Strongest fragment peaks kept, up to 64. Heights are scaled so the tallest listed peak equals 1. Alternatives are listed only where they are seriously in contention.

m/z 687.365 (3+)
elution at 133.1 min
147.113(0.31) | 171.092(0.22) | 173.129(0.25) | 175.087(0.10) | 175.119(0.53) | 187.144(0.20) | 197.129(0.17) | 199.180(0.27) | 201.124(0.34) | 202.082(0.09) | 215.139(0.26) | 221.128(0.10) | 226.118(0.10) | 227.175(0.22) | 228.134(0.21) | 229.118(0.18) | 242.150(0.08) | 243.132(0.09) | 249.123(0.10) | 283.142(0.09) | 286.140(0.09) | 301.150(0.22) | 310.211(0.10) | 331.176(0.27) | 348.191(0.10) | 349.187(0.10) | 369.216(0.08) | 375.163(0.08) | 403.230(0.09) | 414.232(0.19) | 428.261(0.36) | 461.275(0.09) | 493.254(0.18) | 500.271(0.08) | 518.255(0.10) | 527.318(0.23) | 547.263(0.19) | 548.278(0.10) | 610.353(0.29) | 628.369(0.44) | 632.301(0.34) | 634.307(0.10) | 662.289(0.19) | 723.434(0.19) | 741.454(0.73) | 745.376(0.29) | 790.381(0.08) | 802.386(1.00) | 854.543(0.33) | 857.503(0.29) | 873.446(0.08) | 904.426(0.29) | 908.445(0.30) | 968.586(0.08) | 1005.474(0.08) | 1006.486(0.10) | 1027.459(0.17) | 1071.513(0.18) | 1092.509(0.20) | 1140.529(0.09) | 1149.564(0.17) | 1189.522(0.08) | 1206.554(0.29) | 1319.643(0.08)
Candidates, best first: {"KGDILTLLNSTNK[+27.9949]DWWK": 0.80}
Measured neutral mass: 2059.073 Da
Peak annotations:
- y1 +K, 147.113
- y4 +DWW, 634.307
- y5 +K[+27.9949], 790.381
- y6 +N, 904.426
- y7 +T, 1005.474
- y8 +S, 1092.509
- y9 +N, 1206.554
- y10 +L, 1319.643
- b3 +KGD, 301.150
- b4 +I, 414.232
- b5 +L, 527.318
- b6 +T, 628.369
- b7 +L, 741.454
- b8 +L, 854.543
- b9 +N, 968.586
- y9-NH3, 1189.522
- b3-H2O, 283.142
- b6-H2O, 610.353
- b7-H2O, 723.434
- internal GDI, 286.140
- y7 isotope, 1006.486

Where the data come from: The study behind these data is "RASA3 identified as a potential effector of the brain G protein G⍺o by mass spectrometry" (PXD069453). Sample from Mus musculus. Recorded for this sample: material: whole brain lysate immunoprecipitate; treatment: anti-Gαo IP, GTPγS; dose: 100 µM nucleotide; extract: gel plug in-gel tryptic digest. Digest: trypsin. Mass spectrometer used: Q Exactive Plus.